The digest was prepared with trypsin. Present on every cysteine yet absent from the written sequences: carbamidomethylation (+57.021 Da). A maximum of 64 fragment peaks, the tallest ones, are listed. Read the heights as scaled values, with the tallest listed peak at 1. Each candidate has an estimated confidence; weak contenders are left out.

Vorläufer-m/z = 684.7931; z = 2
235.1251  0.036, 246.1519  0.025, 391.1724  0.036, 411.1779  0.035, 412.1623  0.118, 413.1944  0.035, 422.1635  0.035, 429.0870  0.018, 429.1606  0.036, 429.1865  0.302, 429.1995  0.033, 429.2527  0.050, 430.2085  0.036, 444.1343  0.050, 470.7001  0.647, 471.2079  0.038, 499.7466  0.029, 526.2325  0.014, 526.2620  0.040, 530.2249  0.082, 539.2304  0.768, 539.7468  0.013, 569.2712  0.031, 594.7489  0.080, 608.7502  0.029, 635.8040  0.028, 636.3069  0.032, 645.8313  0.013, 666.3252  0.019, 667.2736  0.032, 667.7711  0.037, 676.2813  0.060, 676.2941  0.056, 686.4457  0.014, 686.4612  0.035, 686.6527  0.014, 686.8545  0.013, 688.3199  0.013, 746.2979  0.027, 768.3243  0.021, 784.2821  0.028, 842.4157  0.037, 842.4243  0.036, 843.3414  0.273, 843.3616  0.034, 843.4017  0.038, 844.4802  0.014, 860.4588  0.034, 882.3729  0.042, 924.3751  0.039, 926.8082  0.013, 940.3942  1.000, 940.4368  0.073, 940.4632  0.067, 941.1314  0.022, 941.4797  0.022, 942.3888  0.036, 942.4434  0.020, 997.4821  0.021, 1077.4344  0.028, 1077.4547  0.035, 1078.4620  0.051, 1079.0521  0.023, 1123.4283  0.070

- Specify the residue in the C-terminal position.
  R, that is, arginine.

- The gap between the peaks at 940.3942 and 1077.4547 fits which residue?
  Here the gap is 137.0605, a match for histidine (H) with its residue mass of 137.0589.

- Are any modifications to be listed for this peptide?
  Yep: phosphorylation on Y7.

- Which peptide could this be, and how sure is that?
  YQHPPEY(ph)GAAR - 0.99

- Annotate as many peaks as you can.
  411.1779 -> b3-H2O | 412.1623 -> b3-NH3 | 429.1865 -> b3 | 470.7001 -> y8^2 | 530.2249 -> y9-H2O^2 | 539.2304 -> y9^2 | 594.7489 -> y10-NH3^2 | 635.8040 -> precursor-H3PO4^2 | 636.3069 -> precursor-H3PO4^2 iso1 | 676.2813 -> precursor-NH3^2 | 843.3414 -> y7 | 940.3942 -> y8 | 1077.4547 -> y9 | 1123.4283 -> b9

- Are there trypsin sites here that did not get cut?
  Count: 0.